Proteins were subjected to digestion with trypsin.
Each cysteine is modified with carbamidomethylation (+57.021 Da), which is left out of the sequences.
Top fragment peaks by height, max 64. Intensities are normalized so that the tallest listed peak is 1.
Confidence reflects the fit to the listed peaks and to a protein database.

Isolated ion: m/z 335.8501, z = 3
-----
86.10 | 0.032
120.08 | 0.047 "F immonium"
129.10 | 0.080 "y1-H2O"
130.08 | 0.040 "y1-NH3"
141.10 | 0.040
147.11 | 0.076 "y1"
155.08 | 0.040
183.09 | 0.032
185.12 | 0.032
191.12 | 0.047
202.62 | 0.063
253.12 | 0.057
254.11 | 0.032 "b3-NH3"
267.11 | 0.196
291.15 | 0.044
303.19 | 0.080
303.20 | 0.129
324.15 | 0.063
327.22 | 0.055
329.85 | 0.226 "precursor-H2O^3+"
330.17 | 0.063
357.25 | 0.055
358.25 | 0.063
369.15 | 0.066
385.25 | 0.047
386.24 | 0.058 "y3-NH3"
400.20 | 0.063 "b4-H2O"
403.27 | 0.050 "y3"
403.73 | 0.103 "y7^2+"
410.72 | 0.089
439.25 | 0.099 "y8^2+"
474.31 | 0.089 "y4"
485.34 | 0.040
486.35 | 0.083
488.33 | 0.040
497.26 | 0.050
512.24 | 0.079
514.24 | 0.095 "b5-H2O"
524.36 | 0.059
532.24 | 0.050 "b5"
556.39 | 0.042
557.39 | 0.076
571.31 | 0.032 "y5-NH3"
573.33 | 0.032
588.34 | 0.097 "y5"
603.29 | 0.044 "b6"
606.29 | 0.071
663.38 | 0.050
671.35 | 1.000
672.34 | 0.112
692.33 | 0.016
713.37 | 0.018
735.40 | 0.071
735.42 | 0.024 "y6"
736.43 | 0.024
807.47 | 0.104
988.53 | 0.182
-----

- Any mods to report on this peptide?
  No, none.

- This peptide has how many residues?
  9 amino acid residues.

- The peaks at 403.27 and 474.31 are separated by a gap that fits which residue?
  For a gap of 71.04, the match is alanine (A), with residue mass 71.04.

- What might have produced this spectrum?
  {"QAAFNAQKK": 0.99}

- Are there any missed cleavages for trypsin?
  The count is 1, after K8.

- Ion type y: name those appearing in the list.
  y1, y3, y4, y5, y6, y7 and y8.

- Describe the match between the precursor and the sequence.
  A theoretical m/z of 335.8541 puts the error at -11.8 ppm.